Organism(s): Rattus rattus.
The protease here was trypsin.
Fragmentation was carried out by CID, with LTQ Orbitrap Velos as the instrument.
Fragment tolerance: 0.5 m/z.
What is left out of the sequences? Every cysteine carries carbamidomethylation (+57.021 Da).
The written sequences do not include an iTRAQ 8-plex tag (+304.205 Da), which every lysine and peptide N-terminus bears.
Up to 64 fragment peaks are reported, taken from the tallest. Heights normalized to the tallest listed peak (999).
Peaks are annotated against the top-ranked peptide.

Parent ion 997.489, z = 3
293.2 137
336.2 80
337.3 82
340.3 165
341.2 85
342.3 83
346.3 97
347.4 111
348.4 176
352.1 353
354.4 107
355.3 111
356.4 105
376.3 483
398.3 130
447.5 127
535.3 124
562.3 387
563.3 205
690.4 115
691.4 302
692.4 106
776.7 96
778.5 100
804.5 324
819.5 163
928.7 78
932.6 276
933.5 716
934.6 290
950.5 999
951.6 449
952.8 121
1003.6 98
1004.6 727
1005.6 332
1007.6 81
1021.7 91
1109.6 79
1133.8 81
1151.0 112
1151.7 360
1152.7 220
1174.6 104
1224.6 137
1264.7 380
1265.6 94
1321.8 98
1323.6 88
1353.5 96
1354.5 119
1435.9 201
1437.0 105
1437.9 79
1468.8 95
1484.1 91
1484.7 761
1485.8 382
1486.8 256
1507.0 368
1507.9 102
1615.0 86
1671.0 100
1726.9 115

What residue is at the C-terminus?
Leucine or isoleucine (L/I)

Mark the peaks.
950.5  y9
1484.7  y14
778.5  y15++
1726.9  y18
1151.0  y23++
376.3  b1
447.5  b2
562.3  b3
691.4  b4
346.3  b4++
804.5  b5
933.5  b6
1004.6  b7
1151.7  b8
1264.7  b9
1321.8  b10
1435.9  b12
1507.0  b13
1133.8  b21++
535.3  y4-H2O
348.4  a1
692.4  b4 13C
934.6  b6 13C
951.6  y9 13C
1005.6  b7 13C
1152.7  b8 13C
1265.6  b9 13C
1437.0  b12 13C
1485.8  y14 13C
1507.9  b13 13C

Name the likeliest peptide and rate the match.
AADELEAFLGGGAPGSRHPAGGDYEEL
Certainty: 99%

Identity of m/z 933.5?
At m/z 933.5: b6, corresponding to the first 6 residues (AADELE), charge 1+.

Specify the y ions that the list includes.
y9, y14, y15, y18 and y23.